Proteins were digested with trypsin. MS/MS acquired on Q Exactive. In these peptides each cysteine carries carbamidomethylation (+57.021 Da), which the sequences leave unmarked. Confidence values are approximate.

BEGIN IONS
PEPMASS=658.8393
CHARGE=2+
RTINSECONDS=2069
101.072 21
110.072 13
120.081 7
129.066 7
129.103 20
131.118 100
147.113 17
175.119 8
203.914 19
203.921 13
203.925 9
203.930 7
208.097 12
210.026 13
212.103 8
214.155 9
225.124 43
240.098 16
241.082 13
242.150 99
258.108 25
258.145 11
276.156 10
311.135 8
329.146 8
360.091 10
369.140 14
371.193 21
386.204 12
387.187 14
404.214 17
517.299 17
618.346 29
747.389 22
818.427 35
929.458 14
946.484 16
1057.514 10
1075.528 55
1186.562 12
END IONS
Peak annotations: {"y1": 147.11, "y2": 276.16, "y3": 404.21, "y4": 517.30, "y5": 618.35, "y6": 747.39, "y7": 818.43, "y8": 946.48, "y9": 1075.53, "b2": 242.15, "b3": 371.19, "y1-H2O": 129.10, "y2-H2O": 258.15, "y3-H2O": 386.20, "y3-NH3": 387.19, "y8-NH3": 929.46, "y9-H2O": 1057.51, "y10-NH3": 1186.56, "b2-NH3": 225.12, "a2": 214.16, "int. QE-H2O": 240.10, "int. QE": 258.11, "int. EQA-H2O": 311.14, "int. EQA": 329.15, "imm. Q": 101.07}
Peptide call: LQEQAETLQEK [confident, 99%]
Elemental formula: C55H93N15O22; Theoretical neutral mass: 1315.6620 Da; Matched intensity: 69%; Cleavages seen: 9 of 10; Measured neutral mass: 1315.664 Da; Order taken from the database: L1-Q2